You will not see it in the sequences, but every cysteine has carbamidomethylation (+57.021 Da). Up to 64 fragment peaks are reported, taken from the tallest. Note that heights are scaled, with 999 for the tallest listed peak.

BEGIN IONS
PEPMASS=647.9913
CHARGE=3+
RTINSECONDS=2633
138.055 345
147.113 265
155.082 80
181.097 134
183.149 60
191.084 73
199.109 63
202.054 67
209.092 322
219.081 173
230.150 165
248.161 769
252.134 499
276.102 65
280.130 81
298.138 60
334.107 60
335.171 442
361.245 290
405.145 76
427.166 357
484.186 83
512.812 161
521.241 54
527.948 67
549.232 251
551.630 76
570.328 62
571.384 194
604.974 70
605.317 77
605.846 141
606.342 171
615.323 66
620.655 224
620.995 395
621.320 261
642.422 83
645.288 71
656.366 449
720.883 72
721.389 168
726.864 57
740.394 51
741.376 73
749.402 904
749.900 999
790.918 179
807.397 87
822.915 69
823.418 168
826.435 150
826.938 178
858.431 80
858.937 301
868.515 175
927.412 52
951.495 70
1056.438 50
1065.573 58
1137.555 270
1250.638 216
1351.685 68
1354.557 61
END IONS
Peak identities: 147.113 y1, 248.161 y2, 361.245 y3, 571.384 y5, 642.422 y6, 868.515 y8, 512.812 y9(2+), 570.328 y10(2+), 605.846 y11(2+), 656.366 y12(2+), 720.883 y13(2+), 749.402 y14(2+), 822.915 y15(2+), 858.431 y16(2+), 604.974 y17(3+), 298.138 b3, 230.150 y2-H2O, 740.394 y14-H2O(2+), 790.918 y15-CH4SO(2+), 826.435 y16-CH4SO(2+), 209.092 b2-H2O, 280.130 b3-H2O, 427.166 b4-H2O, 484.186 b5-H2O, 1056.438 b10-H2O, 1354.557 b13-NH3, 199.109 a2, 191.084 int(AM(+15.99)-CO), 219.081 int(AM(+15.99)), 276.102 int(AM(+15.99)G), 334.107 int(M(+15.99)GE), 405.145 int(AM(+15.99)GE), 606.342 y11(2+) iso1, 749.900 y14(2+) iso1, 826.938 y16-CH4SO(2+) iso1
Rank 1: EPAM(+15.99)GETADRPEAPIITK (confidence 99%)
Monoisotopic mass: 1940.9513 Da | Error: +0.4 ppm | Bonds covered: 15 of 17 | Measured neutral mass: 1940.952 Da

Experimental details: Recorded for this sample: organism: Helicobacter pylori. Proteins were digested with trypsin.